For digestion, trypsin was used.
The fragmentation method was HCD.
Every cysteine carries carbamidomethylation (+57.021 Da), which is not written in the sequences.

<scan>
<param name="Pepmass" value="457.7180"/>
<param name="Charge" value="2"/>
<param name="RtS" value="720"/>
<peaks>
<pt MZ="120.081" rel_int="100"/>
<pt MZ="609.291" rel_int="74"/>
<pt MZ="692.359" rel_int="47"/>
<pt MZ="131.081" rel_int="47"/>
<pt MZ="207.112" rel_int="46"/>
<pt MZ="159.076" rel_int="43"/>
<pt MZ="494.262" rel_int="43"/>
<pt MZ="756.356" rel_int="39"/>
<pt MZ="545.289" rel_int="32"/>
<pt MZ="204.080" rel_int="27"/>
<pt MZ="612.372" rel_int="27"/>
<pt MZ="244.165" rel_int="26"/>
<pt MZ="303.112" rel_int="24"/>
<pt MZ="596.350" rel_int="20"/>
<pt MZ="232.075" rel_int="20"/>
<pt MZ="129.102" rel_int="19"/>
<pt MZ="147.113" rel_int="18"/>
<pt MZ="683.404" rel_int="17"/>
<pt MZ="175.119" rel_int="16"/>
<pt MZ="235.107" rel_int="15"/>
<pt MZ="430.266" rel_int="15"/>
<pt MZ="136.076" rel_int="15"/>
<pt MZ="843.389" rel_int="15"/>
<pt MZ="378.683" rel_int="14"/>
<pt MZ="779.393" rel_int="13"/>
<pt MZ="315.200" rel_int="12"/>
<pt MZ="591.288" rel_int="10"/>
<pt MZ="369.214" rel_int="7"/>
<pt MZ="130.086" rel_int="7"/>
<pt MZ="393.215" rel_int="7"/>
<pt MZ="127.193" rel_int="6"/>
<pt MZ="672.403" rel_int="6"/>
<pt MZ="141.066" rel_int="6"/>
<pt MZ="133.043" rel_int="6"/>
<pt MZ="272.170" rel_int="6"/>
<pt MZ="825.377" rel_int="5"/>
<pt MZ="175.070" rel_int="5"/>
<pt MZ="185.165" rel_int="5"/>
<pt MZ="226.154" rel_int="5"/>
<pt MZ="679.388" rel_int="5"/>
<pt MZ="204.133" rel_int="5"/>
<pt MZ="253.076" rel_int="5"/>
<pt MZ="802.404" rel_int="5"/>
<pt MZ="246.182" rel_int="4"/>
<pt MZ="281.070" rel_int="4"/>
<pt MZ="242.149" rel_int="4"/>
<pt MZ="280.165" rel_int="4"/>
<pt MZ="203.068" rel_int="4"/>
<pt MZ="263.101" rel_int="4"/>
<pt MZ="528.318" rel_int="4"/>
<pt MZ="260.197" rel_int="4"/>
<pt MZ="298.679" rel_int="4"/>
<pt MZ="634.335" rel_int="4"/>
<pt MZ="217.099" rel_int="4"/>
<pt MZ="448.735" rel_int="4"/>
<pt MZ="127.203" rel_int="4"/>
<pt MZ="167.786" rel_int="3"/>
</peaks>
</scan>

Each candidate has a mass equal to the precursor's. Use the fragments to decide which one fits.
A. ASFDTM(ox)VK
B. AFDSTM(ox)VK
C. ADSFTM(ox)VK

A - ASFDTM(ox)VK. Series b and y, matched ions: 9 for A, 5 for B and 5 for C.

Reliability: 0.99
Fragment annotation:
| m/z | ion |
|---|---|
| 120.081 | imm. F |
| 129.102 | y1-H2O+ |
| 130.086 | y1-NH3+ |
| 131.081 | a2+ |
| 141.066 | b2-H2O+ |
| 147.113 | y1+ |
| 159.076 | b2+ |
| 207.112 | internal SF-CO |
| 217.099 | internal SF-H2O |
| 235.107 | internal SF |
| 246.182 | y2+ |
| 263.101 | internal FD |
| 378.683 | y6++ |
| 393.215 | y3+ |
| 430.266 | y4-CH4SO+ |
| 494.262 | y4+ |
| 545.289 | y5-CH4SO+ |
| 591.288 | y5-H2O+ |
| 609.291 | y5+ |
| 692.359 | y6-CH4SO+ |
| 756.356 | y6+ |
| 779.393 | y7-CH4SO+ |
| 825.377 | y7-H2O+ |
| 843.389 | y7+ |